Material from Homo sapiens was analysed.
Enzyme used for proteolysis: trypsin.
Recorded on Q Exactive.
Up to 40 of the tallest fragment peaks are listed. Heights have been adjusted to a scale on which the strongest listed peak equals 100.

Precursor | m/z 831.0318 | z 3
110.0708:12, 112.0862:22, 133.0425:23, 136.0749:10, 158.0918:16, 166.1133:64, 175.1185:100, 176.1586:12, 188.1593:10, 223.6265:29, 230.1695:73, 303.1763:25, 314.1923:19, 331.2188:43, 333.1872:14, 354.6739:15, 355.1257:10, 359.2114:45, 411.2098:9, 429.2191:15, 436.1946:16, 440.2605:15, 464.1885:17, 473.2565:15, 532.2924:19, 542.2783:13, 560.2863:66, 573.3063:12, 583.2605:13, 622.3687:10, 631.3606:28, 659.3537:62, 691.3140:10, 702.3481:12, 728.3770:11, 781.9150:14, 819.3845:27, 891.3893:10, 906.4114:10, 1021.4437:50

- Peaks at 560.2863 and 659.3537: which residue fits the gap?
  The gap equals 99.0674 and corresponds to valine (V), which has a residue mass of 99.0684.

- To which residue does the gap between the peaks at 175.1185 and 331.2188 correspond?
  The match is arginine (R): gap 156.1003, residue mass 156.1011.

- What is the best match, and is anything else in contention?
  (tmt)-ENSVC(cam)SDTSESSAAEFDDRR
Probability: 99%

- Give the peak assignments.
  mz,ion
175.1185,y1
331.2188,y2
166.1133,y2(2+)
223.6265,y3(2+)
354.6739,y5(2+)
359.2114,b1
473.2565,b2
560.2863,b3
659.3537,b4
819.3845,b5
906.4114,b6
1021.4437,b7
158.0918,y1-NH3
314.1923,y2-NH3
429.2191,y3-NH3
691.3140,y5-NH3
891.3893,y7-NH3
542.2783,b3-H2O
532.2924,a3
631.3606,a4
112.0862,immonium R-NH3
133.0425,immonium C(cam)
230.1695,whole tag

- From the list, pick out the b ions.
  b1, b2, b3, b4, b5, b6 and b7.

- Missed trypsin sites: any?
  The peptide has 1, after R19.

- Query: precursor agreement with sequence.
  From the calculated m/z, 831.0329, an error of -1.3 ppm follows.